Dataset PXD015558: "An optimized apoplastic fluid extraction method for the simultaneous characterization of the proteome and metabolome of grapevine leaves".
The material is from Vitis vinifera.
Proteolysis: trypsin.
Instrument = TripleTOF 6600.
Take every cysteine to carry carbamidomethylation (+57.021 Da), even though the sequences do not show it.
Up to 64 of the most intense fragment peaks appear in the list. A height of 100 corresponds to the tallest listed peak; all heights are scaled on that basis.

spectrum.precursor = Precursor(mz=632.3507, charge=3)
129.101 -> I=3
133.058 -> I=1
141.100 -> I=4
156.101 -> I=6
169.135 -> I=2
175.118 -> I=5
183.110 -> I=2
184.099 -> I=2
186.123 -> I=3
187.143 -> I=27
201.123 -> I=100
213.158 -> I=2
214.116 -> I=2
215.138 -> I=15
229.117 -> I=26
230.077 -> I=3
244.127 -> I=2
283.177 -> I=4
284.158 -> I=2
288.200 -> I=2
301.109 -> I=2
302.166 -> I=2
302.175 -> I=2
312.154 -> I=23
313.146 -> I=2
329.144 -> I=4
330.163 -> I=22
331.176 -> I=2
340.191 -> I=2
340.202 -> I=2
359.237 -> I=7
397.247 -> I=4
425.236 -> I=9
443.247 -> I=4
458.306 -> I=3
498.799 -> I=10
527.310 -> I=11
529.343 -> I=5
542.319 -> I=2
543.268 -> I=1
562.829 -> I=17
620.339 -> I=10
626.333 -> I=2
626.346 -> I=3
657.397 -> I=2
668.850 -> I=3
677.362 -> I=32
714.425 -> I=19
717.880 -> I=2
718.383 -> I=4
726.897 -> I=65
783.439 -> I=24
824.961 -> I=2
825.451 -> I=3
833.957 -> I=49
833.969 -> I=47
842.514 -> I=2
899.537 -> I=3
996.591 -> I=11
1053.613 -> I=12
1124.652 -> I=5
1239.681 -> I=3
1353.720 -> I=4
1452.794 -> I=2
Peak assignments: 175.118 y1, 288.200 y2, 359.237 y3, 458.306 y4, 529.343 y5, 657.397 y6, 714.425 y7, 842.514 y8, 899.537 y9, 996.591 y10, 498.799 y10^2, 1053.613 y11, 527.310 y11^2, 1124.652 y12, 562.829 y12^2, 1239.681 y13, 620.339 y13^2, 1353.720 y14, 677.362 y14^2, 1452.794 y15, 726.897 y15^2, 783.439 y16^2, 833.969 y17^2, 229.117 b2, 330.163 b3, 443.247 b4, 542.319 b5, 668.850 y14-NH3^2, 717.880 y15-H2O^2, 718.383 y15-NH3^2, 824.961 y17-H2O^2, 825.451 y17-NH3^2, 312.154 b3-H2O, 425.236 b4-H2O, 201.123 a2, 302.175 a3, 626.346 prec-H2O^3, 186.123 internal-GK, 187.143 internal-IT-CO, 213.158 internal-IV, 214.116 internal-VN, 215.138 internal-IT, 230.077 internal-ND, 283.177 internal-PGK, 301.109 internal-NDA, 329.144 internal-VND, 340.202 internal-GPGK
Match: DITIVNDAGPGKGQAVALR
Certainty: 99%
Calculated mass: 1894.0272 Da; Explained intensity: 86%; Taxon: Vitis vinifera